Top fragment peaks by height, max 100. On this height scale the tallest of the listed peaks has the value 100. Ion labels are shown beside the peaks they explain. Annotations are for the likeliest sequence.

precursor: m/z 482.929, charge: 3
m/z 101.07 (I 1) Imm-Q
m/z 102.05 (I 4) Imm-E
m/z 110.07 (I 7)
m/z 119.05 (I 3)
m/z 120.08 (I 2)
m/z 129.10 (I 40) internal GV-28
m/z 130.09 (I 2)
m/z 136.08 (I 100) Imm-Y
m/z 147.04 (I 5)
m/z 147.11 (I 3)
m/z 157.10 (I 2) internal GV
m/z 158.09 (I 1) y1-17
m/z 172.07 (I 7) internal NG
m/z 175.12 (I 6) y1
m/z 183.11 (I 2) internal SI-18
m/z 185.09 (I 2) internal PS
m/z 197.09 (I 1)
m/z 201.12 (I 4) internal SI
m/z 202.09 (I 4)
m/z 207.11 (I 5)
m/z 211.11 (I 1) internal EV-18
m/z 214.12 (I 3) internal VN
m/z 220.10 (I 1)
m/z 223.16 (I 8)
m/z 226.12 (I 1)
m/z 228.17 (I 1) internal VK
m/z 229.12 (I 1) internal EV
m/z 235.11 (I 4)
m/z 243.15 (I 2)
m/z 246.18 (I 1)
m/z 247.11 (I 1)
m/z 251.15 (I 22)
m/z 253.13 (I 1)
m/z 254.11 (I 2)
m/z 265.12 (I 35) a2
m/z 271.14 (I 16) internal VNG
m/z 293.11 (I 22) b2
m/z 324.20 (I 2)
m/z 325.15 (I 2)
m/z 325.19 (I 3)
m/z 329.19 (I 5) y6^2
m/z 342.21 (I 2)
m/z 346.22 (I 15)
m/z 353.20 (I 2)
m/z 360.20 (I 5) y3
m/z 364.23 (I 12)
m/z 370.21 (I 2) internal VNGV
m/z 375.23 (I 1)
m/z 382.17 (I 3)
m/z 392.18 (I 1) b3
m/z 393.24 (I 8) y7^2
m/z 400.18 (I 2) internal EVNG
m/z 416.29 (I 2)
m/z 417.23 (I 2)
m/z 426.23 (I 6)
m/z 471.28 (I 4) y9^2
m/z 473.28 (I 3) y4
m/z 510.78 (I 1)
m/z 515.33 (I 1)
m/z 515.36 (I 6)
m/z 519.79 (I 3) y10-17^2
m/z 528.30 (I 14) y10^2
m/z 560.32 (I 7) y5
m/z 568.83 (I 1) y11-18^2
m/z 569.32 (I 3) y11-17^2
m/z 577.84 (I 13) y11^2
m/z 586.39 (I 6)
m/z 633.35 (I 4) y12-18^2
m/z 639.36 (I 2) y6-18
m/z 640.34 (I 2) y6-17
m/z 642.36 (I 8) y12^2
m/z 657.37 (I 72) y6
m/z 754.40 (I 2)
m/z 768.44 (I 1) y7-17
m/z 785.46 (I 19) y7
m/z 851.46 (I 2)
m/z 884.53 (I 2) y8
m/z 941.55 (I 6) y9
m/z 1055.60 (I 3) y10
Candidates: {"YEVNGVKPSIGQR": "99%"}
Modifications: none
Monoisotopic mass: 1445.7627 Da
Matched intensity: 75%
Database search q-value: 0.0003
Protein: Bone morphogenetic protein 1 (Bmp1, P98063)
Protein positions: 295-307
Precursor neutral mass: 1445.765 Da
Residues the ladder does not order: G11-Q12

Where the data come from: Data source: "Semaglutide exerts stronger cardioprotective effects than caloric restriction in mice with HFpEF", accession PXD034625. The biological material was derived from Mus musculus. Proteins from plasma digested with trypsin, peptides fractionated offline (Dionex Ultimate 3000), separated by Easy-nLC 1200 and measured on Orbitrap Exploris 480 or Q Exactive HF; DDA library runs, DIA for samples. Digested with trypsin. Fragmentation | HCD.